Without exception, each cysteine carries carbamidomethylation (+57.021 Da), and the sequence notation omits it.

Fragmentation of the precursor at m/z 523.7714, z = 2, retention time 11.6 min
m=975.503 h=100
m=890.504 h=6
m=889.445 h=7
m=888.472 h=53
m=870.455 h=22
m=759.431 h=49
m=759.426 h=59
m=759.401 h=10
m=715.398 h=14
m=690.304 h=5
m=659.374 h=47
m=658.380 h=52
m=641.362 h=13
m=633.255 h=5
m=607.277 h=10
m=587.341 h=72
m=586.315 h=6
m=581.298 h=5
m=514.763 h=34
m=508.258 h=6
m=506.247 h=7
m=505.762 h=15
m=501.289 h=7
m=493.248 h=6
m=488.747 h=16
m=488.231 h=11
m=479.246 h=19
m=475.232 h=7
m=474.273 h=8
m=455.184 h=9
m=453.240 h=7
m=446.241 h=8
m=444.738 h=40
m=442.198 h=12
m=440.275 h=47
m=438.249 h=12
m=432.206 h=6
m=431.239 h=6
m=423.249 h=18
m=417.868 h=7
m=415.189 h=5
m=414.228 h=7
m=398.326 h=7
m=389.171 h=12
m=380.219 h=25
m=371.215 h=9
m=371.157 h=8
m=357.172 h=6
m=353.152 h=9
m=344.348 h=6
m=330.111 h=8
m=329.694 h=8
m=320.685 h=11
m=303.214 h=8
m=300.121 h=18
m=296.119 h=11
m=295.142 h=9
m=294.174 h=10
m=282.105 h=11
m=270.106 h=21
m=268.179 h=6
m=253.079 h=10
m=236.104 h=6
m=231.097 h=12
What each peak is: 231.10 (ET internal) | 270.11 (b3-H2O) | 294.17 (y4 2+) | 303.21 (y2) | 329.69 (y5 2+) | 371.16 (b4-H2O) | 371.22 (y6-H2O 2+) | 380.22 (y6 2+) | 389.17 (b4) | 423.25 (y3-NH3) | 440.28 (y3) | 442.20 (b5-H2O) | 444.74 (y7 2+) | 479.25 (y8-H2O 2+) | 514.76 (parent-H2O 2+) | 587.34 (y4) | 607.28 (b6) | 641.36 (y5-NH3) | 658.38 (y5) | 759.43 (y6) | 870.46 (y7-H2O) | 888.47 (y7) | 975.50 (y8)
What it could be: {"ASETAFHKR": "99%"}
Chemical formula: C45H71N15O14
Backbone bonds with an ion: 7 of 8
Observed mass: 1045.528 Da
Cleavage: one end was not made by the enzyme
Residues whose order the peaks leave open: K8-R9

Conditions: The biological source of the sample is Caulobacter vibrioides NA1000. Recorded for this sample: strain: NA1000; material: whole cells. Proteins were subjected to digestion with trypsin. Acquisition was done on timsTOF Pro.